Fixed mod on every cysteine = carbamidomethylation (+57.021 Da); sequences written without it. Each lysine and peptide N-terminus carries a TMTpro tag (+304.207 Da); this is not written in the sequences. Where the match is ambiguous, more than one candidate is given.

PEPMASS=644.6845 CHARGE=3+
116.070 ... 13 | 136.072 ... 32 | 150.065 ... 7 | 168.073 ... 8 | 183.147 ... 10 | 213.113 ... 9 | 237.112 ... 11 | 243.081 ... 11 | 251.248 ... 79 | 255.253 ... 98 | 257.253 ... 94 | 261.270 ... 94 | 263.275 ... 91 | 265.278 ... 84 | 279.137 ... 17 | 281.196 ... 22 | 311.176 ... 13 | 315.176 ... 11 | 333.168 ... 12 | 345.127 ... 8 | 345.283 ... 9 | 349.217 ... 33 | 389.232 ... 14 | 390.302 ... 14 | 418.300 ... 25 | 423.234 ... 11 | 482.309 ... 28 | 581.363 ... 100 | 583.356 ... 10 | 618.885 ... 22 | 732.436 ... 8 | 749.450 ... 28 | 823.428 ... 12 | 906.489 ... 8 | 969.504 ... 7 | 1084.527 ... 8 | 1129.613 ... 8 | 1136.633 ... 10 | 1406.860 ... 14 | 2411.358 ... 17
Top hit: LYPAVDEQETPLPR, probability 0.99
Modifications: only the fixed ones
Error: -0.4 ppm
Matched intensity: 21%
Measured neutral mass: 1931.032 Da
Identified fragments:
| m/z | ion |
|---|---|
| 390.302 | a1 |
| 418.300 | b1 |
| 482.309 | y4 |
| 581.363 | b2 |
| 583.356 | y5 |
| 749.450 | b4 |
| 823.428 | y7-17 |
| 969.504 | y8 |
| 1084.527 | y9 |

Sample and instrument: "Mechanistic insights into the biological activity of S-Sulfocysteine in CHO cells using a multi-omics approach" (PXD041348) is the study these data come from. Sample source (organism): Cricetulus griseus. The sample: run type: fraction series; strain: CHO-K1 GS; material: cells; extract: tryptic peptides, high pH reversed-phase fraction; fraction: fraction 2. Peptides were produced with trypsin as the protease. Spectrometer: timsTOF Pro.